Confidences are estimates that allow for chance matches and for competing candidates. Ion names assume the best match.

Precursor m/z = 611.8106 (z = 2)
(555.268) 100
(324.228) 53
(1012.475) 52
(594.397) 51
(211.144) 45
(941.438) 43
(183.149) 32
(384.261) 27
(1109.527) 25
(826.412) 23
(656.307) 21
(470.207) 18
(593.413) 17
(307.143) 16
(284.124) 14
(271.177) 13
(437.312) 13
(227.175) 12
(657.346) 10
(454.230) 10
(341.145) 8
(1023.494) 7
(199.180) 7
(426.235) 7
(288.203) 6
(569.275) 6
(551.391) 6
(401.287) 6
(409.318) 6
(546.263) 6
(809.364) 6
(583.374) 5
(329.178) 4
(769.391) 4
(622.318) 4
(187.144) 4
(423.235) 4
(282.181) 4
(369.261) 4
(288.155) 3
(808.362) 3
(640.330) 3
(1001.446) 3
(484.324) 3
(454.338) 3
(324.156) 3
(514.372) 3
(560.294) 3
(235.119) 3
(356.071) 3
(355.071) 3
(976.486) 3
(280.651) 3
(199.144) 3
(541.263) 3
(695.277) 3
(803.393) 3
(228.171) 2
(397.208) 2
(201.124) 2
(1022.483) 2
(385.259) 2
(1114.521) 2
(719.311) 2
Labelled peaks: y2 (307.143) | y3 (470.207) | y4 (569.275) | y5 (656.307) | y6 (769.391) | y7 (826.412) | y8 (941.438) | y9 (1012.475) | y10 (1109.527) | y10(2+) (555.268) | b2 (211.144) | b3 (282.181) | b4 (397.208) | b5 (454.230) | y10-H2O(2+) (546.263) | a2 (183.149) | a5 (426.235) | int(LS) (201.124) | int(PAD) (284.124) | int(PADG) (341.145) | int(PADGLS) (541.263)
Putative peptide: IPADGLSVYC(cam)K (secure)
Mass error: +0.2 ppm
Share of listed intensity explained: 57%
Backbone bonds with an ion: 9 of 10
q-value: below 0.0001
Taxon: Chaetomium thermophilum
Observed mass: 1221.607 Da
Order taken from the database: C10-K11

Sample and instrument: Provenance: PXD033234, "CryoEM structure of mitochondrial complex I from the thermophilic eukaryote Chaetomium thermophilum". The analysed material came from Thermochaetoides thermophila. Conditions of this sample: material: purified mitochondrial complex I. Digestion protease: trypsin. The mass spectrometer used was Orbitrap Fusion Lumos, with HCD as the fragmentation method.